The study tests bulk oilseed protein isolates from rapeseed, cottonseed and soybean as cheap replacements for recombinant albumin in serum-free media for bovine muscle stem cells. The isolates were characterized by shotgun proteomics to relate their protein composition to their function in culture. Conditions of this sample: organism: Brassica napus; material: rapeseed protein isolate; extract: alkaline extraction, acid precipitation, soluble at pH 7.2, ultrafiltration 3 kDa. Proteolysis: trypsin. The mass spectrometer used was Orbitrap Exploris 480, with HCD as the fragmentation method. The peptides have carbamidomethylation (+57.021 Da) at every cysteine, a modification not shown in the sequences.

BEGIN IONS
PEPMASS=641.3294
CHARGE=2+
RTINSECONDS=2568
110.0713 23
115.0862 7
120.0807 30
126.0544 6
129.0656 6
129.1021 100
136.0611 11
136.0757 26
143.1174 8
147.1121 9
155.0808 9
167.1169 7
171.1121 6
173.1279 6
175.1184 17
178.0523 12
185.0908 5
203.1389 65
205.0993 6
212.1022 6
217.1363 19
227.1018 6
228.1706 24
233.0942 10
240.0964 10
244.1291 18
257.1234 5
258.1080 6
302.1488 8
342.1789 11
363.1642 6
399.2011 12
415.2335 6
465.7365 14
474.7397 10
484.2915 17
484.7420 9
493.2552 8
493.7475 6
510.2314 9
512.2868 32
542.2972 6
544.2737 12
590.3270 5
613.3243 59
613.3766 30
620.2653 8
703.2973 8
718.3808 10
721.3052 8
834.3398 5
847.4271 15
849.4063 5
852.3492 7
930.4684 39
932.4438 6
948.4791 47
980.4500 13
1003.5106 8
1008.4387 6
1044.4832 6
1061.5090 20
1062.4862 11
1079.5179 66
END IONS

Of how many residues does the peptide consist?
Residues: 11.

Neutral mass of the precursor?
1280.644 Da, calculated as (m/z − 1.00728) × 2.

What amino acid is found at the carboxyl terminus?
Alanine, written A.

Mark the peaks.
203.14 = y2 +LA; 228.17 = b2 +VK; 590.33 = b5 +FSQ; 718.38 = b6 +Q; 847.43 = b7 +E; 948.48 = b8 +T; 474.74 = b8^2; 1079.52 = b9 +M; 930.47 = b8-H2O; 465.74 = b8-H2O^2; 1061.51 = b9-H2O; 1062.49 = b9-NH3; 363.16 = internal FSQ; 120.08 = imm. F

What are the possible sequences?
VKFSQQETMLA (confidence 99%)

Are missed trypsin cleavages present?
Uncut after K2; total 1.

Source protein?
11S globulin (BnaC08g43570D, A0A078FAN5, Brassica napus), residues 431 to 441 (shared; other genes: 1).